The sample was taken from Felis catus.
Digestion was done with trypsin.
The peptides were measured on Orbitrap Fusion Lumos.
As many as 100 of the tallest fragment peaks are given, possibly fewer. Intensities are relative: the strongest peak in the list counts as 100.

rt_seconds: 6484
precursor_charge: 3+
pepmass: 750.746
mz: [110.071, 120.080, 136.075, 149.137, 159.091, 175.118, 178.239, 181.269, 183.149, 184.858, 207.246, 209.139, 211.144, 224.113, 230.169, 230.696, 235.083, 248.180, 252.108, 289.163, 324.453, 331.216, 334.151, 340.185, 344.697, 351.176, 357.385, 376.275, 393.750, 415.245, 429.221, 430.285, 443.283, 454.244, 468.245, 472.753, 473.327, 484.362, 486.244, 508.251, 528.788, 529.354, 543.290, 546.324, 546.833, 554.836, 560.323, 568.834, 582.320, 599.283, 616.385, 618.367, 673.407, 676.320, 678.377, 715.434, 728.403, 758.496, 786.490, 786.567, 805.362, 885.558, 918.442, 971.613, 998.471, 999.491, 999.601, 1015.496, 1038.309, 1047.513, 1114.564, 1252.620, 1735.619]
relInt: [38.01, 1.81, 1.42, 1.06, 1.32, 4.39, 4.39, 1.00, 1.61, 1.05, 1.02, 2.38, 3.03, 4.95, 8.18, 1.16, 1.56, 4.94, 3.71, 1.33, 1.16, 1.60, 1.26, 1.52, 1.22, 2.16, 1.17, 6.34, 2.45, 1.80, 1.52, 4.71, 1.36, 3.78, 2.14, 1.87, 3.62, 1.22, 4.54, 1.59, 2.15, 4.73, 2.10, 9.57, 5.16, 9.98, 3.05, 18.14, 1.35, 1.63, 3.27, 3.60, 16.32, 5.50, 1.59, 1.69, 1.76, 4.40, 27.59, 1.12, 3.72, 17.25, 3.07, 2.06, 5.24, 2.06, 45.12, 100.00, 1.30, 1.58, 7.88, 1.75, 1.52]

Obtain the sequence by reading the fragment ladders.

Converting the precursor at m/z 750.746 (3+) to neutral mass gives 2249.216 Da.

The y ladder begins at 19.018 (water plus a proton) and is read from the C-terminus:
y1 175.118: +156.100 = R
y2 289.163: +114.045 = N
y(n) 676.320: +387.157 = residues left unassigned
y(n) 805.362: +129.042 = E
y(n) 918.442: +113.080 = L/I
y(n) 1015.496: +97.054 = P
y(n) 1114.564: +99.068 = V
MH+ exceeds the last y ion by 1135.66, corresponding to residues left unassigned

Start at 1.007 (a proton) and follow the b series from the N-terminus:
b1 331.216: +330.209 = T with the terminal +229.16
b2 430.285: +99.069 = V
b3 529.354: +99.069 = V
b4 616.385: +87.031 = S
b5 673.407: +57.022 = G
b6 786.490: +113.083 = L/I
b7 885.558: +99.068 = V
b8 999.601: +114.043 = N

From b 999.601, y 1114.564 and the neutral mass: 137.07 = H

Together the steps give [+229.1629]-TVVSGLVNHVPLE<387.157>NR, with each open stretch written as its mass. I and L are not distinguished.

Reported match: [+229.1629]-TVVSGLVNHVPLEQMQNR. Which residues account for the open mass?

387.157 = QMQ (calculated 387.158)
Its calculated mass is 2249.215 Da, and the precursor gives 2249.216.

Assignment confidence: 0.99
Peak labels:
m/z 175.12: y1
m/z 289.16: y2
m/z 676.32: y5
m/z 805.36: y6
m/z 918.44: y7
m/z 1015.50: y8
m/z 508.25: y8^2
m/z 1114.56: y9
m/z 331.22: b1
m/z 430.29: b2
m/z 529.35: b3
m/z 616.39: b4
m/z 673.41: b5
m/z 786.49: b6
m/z 885.56: b7
m/z 999.60: b8
m/z 568.83: b9^2
m/z 618.37: b10^2
m/z 998.47: y8-NH3
m/z 560.32: b9-NH3^2
m/z 758.50: a6
m/z 183.15: int(PL-CO)
m/z 211.14: int(PL)
m/z 224.11: int(NH-CO)
m/z 252.11: int(NH)
m/z 340.19: int(PLE)
m/z 351.18: int(VNH)
m/z 468.25: int(PLEQ)
m/z 599.28: int(PLEQM)
m/z 110.07: imm. H
m/z 230.17: tag ion